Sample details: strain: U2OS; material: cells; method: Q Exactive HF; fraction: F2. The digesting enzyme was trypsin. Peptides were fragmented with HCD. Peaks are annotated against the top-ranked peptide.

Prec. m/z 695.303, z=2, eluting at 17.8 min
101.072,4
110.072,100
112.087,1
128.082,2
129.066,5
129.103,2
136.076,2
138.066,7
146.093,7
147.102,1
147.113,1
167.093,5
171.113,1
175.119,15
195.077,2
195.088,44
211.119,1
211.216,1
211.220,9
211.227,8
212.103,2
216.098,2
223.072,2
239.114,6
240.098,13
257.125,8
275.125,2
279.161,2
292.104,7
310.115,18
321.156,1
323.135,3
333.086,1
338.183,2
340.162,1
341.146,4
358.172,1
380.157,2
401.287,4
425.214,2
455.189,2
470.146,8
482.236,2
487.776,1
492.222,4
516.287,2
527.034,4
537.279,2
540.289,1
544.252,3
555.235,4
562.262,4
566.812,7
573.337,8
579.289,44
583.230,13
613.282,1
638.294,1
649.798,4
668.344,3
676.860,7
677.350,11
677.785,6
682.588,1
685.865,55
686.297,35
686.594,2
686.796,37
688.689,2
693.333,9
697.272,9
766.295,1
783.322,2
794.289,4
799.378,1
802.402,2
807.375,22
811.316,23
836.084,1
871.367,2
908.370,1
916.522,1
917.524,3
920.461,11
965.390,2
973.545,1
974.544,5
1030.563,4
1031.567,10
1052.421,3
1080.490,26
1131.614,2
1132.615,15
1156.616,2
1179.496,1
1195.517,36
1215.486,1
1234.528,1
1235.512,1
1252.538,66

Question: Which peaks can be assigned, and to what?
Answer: 110.07 Imm-H; 1252.54 y11; 579.29 y5; 195.09 b2; 686.80 p-NH3(2+); 1195.52 y10; 686.30 p-H2O(2+); 1080.49 y9; 811.32 b7; 807.38 y7; 310.12 b3; 175.12 y1; 583.23 b5; 920.46 y8; 693.33 y6; 697.27 b6; 470.15 b4; 292.10 b3-H2O; 167.09 a2; 555.24 a5; 562.26 y5-NH3; 794.29 b7-NH3; 1052.42 b10; 338.18 y2; 783.32 a7; 136.08 Imm-Y; 425.21 y3; 482.24 y4; 212.10 int(NP); 965.39 b9; 112.09 Imm-R-NH3; 321.16 y2-NH3; 908.37 b8; 333.09 int(GDC[Carbamidomethyl]); 1215.49 b11; 1234.53 y11-H2O; 1235.51 y11-NH3

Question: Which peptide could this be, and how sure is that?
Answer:
* HGDC[Carbamidomethyl]LNNPGSYR: 99%